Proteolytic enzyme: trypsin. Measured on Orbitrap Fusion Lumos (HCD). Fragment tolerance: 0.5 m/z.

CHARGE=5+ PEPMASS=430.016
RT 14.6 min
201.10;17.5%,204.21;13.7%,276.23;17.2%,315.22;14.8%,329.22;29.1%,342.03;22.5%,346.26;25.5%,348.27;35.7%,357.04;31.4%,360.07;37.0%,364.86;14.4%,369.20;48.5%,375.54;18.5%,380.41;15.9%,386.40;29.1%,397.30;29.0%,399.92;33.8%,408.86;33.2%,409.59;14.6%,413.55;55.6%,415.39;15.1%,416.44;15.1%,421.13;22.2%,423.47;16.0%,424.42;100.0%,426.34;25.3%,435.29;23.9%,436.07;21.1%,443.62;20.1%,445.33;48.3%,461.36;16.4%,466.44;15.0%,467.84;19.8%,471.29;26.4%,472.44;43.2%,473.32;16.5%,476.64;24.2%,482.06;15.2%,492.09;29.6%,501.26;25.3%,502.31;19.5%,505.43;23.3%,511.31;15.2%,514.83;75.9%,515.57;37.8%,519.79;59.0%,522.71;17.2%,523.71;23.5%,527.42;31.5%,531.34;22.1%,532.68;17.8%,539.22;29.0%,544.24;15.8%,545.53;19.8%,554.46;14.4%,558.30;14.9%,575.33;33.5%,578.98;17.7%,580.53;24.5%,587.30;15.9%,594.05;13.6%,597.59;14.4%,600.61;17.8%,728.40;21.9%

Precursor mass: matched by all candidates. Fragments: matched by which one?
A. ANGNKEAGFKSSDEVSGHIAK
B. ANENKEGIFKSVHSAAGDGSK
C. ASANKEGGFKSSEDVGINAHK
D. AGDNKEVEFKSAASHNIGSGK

D, which is AGDNKEVEFKSAASHNIGSGK. Looking at matched b and y ions, we get 10 for A, 6 for B, 11 for C and 16 for D.

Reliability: very high, 99%
What each peak is:
y11++: 514.83
y4: 348.27
y6: 575.33
y10++: 471.29
y12++: 578.98
y5: 461.36
y2: 204.21